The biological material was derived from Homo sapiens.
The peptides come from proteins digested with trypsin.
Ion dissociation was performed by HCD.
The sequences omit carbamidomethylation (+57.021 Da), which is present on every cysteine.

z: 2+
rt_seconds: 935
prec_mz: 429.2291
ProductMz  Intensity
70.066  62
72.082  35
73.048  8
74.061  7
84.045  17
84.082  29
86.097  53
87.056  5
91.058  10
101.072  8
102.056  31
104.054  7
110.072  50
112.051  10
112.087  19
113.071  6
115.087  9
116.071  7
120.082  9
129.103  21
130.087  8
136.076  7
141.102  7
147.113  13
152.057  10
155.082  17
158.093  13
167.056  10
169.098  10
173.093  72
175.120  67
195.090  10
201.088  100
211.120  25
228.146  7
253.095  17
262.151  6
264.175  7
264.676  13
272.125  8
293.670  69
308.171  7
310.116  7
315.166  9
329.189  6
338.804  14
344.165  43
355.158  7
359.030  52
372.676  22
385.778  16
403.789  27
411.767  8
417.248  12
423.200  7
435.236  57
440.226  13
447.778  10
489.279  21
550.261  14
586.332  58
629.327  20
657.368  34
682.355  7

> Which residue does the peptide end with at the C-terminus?
Arginine, symbol R.

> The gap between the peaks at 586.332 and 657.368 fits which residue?
gap=71.036; residue=alanine (A); residue mass=71.037

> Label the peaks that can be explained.
70.066: immonium P
72.082: immonium V
84.045: immonium E-H2O
101.072: immonium Q
102.056: immonium E
112.087: immonium R-NH3
158.093: y1-NH3
173.093: a2
175.120: y1
201.088: b2
272.125: b3
293.670: y5++
315.166: internal-SQV
329.189: y6++
489.279: y4
586.332: y5
657.368: y6

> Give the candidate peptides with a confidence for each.
  AEAPSQVR 0.90

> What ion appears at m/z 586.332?
The peak at m/z 586.332 is y5: the last 5 residues (PSQVR), charge 1+.

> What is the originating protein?
Chondroitin sulfate glucuronyltransferase (CHPF2, Q9P2E5), residues 568 to 575.

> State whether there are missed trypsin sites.
Missed sites: 0.